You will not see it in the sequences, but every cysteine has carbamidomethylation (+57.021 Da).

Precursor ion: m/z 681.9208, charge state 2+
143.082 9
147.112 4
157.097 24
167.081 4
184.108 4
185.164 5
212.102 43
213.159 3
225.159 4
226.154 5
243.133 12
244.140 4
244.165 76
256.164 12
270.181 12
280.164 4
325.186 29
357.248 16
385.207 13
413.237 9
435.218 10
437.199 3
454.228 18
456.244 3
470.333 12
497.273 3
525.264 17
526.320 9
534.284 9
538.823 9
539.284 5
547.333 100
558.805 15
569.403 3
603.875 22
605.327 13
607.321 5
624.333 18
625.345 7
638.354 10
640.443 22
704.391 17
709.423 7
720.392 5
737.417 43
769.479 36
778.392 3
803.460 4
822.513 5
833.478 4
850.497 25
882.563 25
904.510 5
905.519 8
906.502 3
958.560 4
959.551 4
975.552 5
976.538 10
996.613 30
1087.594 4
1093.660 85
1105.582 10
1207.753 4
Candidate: GVLPNIQ[+0.9840]AVLLPK
Confidence in the match: confident, 99%
Modifications: deamidation on Q7 | Calculated monoisotopic mass: 1361.8282 Da | Precursor error: -0.9 ppm | Stretches of unproven order: G1-V2
Annotation: y1 (147.11), b2 (157.10), int(PN-28) (184.11), int(VL-28) (185.16), int(PN) (212.10), int(VL) (213.16), y2-18 (226.15), int(IQ[+0.9840]) (243.13), y2 (244.17), b3 (270.18), int(LPN) (325.19), y3 (357.25), int(IQ[+0.9840]AV) (413.24), int(PNIQ[+0.9840]) (454.23), y4 (470.33), int(PNIQ[+0.9840]A) (525.26), y10-17(2+) (538.82), y10(2+) (547.33), y5 (569.40), y11(2+) (603.88), int(PNIQ[+0.9840]AV) (624.33), y6 (640.44), y7 (769.48), y8 (882.56), y9 (996.61), y10 (1093.66)

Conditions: Source species: Homo sapiens. Tandem mass spectra were obtained by HCD.